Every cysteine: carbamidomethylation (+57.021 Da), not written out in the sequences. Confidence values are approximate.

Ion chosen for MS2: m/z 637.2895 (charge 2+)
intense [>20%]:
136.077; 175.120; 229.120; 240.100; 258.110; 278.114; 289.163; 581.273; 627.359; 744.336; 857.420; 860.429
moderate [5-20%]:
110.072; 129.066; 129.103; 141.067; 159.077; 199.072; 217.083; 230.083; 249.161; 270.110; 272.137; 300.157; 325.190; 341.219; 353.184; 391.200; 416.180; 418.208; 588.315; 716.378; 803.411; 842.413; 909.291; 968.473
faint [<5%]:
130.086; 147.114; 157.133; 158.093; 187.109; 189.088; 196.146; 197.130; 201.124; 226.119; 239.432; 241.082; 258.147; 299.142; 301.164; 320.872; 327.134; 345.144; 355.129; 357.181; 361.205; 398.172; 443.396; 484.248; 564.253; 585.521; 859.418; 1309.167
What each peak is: {"175.12": "y1", "289.16": "y2", "418.21": "y3", "581.27": "y4", "744.34": "y5", "857.42": "y6", "159.08": "b2", "416.18": "b4", "158.09": "y1-NH3", "272.14": "y2-NH3", "141.07": "b2-H2O", "270.11": "b3-H2O", "398.17": "b4-H2O", "189.09": "int(SE-CO)", "199.07": "int(SE-H2O)", "217.08": "int(SE)", "240.10": "int(EQ-H2O)", "258.11": "int(EQ)", "299.14": "int(YY-CO)", "327.13": "int(YY)", "345.14": "int(SEQ)", "136.08": "Y immonium"}
Matches:
1. ASEQIYYENR isolated at M+1 (confidence 0.80)
2. ASEQ(deam)IYYENR (confidence 0.10)
Either deamidation, or the instrument picked a heavier isotope.
Protein match: Anthrax toxin receptor 1 (ANTXR1, Q9H6X2); Species: Homo sapiens

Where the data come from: This one is from Homo sapiens. Proteolytic enzyme: trypsin. Fragmentation type: HCD.